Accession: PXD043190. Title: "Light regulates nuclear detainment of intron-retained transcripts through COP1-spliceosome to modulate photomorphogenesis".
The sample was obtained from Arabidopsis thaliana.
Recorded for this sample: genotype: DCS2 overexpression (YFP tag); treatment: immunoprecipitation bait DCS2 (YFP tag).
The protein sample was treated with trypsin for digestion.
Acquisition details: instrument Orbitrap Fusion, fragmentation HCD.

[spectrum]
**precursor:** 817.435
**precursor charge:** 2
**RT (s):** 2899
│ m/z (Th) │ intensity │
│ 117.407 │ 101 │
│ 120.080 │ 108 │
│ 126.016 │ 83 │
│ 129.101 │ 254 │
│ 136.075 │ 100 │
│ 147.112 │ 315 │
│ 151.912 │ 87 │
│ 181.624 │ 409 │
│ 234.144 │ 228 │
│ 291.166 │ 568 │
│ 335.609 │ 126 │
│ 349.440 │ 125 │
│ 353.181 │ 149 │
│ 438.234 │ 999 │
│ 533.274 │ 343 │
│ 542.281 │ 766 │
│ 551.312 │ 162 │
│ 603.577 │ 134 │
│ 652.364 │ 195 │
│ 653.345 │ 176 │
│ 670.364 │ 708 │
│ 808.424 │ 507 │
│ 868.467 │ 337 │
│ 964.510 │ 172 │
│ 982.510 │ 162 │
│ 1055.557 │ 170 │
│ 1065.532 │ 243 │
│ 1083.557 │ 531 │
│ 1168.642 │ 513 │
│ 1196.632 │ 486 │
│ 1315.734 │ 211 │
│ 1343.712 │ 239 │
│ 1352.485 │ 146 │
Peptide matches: {"RQAVTNPTNTIFGSK": "firm, 99%"}
Chemical formula: C70H116N22O23; Calculated monoisotopic mass: 1632.8584 Da; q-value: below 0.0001; Observed mass: 1632.855 Da
Labelled peaks:
120.08,immonium F
129.10,y1-H2O
147.11,y1
234.14,y2
291.17,y3
438.23,y4
533.27,b10-H2O^2
542.28,b10^2
551.31,y5
652.36,y6
653.35,b6-NH3
670.36,b6
808.42,prec-H2O^2
868.47,b8
964.51,y9
982.51,b9
1055.56,a10
1065.53,b10-H2O
1083.56,b10
1168.64,a11
1196.63,b11
1343.71,b12